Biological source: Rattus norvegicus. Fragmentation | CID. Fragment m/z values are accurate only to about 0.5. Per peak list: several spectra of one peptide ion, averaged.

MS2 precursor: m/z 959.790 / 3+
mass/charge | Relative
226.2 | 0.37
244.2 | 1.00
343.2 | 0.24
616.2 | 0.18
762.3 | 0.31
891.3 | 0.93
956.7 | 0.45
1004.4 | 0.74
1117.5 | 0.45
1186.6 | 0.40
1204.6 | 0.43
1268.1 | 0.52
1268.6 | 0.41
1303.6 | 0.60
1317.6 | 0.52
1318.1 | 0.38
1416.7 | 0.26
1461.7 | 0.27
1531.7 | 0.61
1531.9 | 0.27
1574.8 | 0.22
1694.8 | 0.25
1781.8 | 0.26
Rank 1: C(pyrocam)FRGEEEIISVLDYSHC(cam)SLQQVPK (prob. 99%)
Matched intensity: 85%; Cleavages seen: 12 of 23; Taxon: Rattus norvegicus; Order taken from the database: C1-E6, H16-Q21, P23-K24
Interpreted peaks: y2-H2O 226.2, y2 244.2, y3 343.2, b5-NH3 616.2, b6 762.3, b7 891.3, b8 1004.4, b9 1117.5, b10-H2O 1186.6, b10 1204.6, b21^2+ 1268.1, b11 1303.6, b22^2+ 1317.6, b12 1416.7, y12 1461.7, b13 1531.7, y13 1574.8, b14 1694.8, b15 1781.8